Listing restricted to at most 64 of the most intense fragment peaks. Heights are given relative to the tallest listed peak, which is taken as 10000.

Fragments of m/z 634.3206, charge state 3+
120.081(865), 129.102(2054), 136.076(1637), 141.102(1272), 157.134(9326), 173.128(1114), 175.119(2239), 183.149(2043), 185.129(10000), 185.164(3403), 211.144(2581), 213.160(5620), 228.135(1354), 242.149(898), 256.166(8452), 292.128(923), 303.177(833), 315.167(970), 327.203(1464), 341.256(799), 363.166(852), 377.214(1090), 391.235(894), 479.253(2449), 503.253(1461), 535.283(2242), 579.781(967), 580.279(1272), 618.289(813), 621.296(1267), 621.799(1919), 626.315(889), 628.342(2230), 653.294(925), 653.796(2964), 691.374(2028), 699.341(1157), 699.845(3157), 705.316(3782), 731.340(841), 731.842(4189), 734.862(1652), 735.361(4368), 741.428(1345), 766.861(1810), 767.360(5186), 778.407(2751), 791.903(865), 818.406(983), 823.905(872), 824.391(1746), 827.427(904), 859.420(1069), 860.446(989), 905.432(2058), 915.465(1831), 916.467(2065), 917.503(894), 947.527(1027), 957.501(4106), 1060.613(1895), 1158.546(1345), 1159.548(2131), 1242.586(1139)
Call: ALAIAGVM(ox)GGEHSGVSATTR
Match confidence: confident
Lower-ranked matches: none in contention
Calculated mass: 1899.9473 Da
Matched intensity: 42%
Bond coverage: 12 of 19
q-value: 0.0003
Neutral mass: 1899.940 Da
Fragment annotation: {"b2+": 185.129, "a2+": 157.134, "b3+": 256.166, "y8+": 778.407, "y5+": 535.283, "y1+": 175.119, "y9+ isotope": 916.467, "y7+": 691.374, "y13-CH4SO++ isotope": 621.799, "y9+": 915.465, "y16++": 766.861, "y16-CH4SO++": 734.862, "internal AGV": 228.135, "y12+": 1158.546, "y12++ isotope": 580.279, "y13-CH4SO++": 621.296, "y15-CH4SO++": 699.341, "y3+": 377.214, "internal GVSA": 315.167, "y12++": 579.781, "y13++": 653.294, "internal IAG": 242.149, "y15++": 731.340}

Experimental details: Proteolytic enzyme: trypsin. Recorded with HCD fragmentation (instrument: Q Exactive Plus).